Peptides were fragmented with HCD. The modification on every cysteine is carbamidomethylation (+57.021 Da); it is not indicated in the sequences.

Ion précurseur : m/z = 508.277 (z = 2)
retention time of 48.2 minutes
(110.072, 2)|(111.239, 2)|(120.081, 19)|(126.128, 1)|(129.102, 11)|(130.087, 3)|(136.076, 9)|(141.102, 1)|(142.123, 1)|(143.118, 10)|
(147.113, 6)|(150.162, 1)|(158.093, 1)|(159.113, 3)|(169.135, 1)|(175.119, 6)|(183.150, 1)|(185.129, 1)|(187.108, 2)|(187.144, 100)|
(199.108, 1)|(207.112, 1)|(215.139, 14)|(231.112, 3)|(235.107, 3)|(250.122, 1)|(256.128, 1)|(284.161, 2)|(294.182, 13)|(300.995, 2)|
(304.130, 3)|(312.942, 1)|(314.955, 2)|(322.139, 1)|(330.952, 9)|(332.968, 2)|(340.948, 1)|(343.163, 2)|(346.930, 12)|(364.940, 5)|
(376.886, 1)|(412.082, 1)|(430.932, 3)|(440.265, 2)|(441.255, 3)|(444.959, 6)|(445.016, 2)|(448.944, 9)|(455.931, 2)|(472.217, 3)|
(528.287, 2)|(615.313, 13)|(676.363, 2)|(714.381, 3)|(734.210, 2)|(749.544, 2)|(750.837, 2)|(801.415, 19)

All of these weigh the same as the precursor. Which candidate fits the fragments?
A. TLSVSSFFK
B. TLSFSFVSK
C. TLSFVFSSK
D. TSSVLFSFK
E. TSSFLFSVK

TLSVSSFFK (A). For the b and y ions, the match counts are 8 for A, 5 for B, 5 for C, 3 for D and 1 for E.

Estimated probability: 99%
Ions assigned: 120.081 (Imm-F), 129.102 (y1-18), 130.087 (y1-17), 147.113 (y1), 159.113 (int(SV-28)), 187.108 (int(SV)), 187.144 (a2), 207.112 (int(SF-28)), 215.139 (b2), 235.107 (int(SF)), 256.128 (y4-17^2+), 284.161 (b3-18), 294.182 (y2), 304.130 (int(SSF-18)), 322.139 (int(SSF)), 441.255 (y3), 528.287 (y4), 615.313 (y5), 714.381 (y6), 801.415 (y7)